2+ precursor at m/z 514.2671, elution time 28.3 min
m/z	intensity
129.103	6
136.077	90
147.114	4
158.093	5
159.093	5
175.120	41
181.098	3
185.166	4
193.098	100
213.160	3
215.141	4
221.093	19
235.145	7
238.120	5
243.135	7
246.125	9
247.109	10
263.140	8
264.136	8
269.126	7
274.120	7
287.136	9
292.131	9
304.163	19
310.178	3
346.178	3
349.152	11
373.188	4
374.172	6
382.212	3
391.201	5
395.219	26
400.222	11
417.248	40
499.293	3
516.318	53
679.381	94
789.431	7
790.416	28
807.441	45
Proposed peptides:
* GYQYVLER, 99%
Theoretical neutral mass: 1026.5134 Da
Error: +6.0 ppm
Bonds covered: 6 of 7
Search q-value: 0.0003
Source protein: Beta-crystallin A2 (CRYBA2, P53672)
Residues: 160-167
Taxon: Homo sapiens
Measured neutral mass: 1026.520 Da
Order not shown by the fragments: G1-Y2
Fragment ions:
- 136.077: imm(Y)
- 158.093: y1-NH3
- 175.120: y1
- 185.166: internal VL-CO
- 193.098: a2
- 213.160: internal VL
- 215.141: internal LE-CO
- 221.093: b2
- 235.145: internal YV-CO
- 243.135: internal LE
- 263.140: internal YV
- 264.136: internal YQ-CO
- 287.136: y2-NH3
- 292.131: internal YQ
- 304.163: y2
- 349.152: b3
- 391.201: internal QYV
- 395.219: y6-H2O^2
- 400.222: y3-NH3
- 417.248: y3
- 499.293: y4-NH3
- 516.318: y4
- 679.381: y5
- 789.431: y6-H2O
- 790.416: y6-NH3
- 807.441: y6

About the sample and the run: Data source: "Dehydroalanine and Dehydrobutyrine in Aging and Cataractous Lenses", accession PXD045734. Sample organism: Homo sapiens. The sample: material: lens fiber cells; extract: urea-insoluble fraction. Protein cleavage by trypsin. How were the spectra acquired? On Q Exactive, using HCD.